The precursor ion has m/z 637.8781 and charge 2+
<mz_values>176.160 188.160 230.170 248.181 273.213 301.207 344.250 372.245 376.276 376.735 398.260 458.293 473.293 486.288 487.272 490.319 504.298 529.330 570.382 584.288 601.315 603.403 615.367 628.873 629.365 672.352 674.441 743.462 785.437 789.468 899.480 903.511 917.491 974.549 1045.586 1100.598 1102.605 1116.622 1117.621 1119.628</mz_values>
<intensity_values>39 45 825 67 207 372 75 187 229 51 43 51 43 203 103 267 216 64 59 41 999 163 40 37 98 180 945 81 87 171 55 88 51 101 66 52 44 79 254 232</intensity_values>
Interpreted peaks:
y(1) +K[TMT6plex]: 376.276
y(2) +N: 490.319
y(3) +I: 603.403
y(4) +A: 674.441
y(5) +D: 789.468
y(6) +N: 903.511
y(7) +A: 974.549
b(1) +[TMT6plex]-A: 301.207
b(2) +A: 372.245
b(3) +N: 486.288
b(4) +D: 601.315
b(5) +A: 672.352
b(6) +I: 785.437
b(7) +N: 899.480
y(2)-NH3: 473.293
b(4)-NH3: 584.288
a(1): 273.213
a(2): 344.250
a(3): 458.293
precursor-H2O++: 628.873
precursor-NH3++: 629.365
tag ion: 230.170
Top hit: [TMT6plex]-AANDAINK[TMT6plex] - 99%
Elemental formula: C49[13C]8H97N13[15N]2O17 | Precursor error: +1.6 ppm | Bonds covered: 7 of 7 | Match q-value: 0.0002 | Order taken from the database: none

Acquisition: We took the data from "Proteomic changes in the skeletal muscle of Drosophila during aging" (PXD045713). Origin (species): Drosophila melanogaster. The sample: run type: fraction series; strain: w1118; material: thorax (skeletal muscle), male; mixed conditions: age 1 week and 8 weeks; fraction: 13. Protein cleavage by trypsin. Instrument: Orbitrap Fusion (fragmentation by HCD).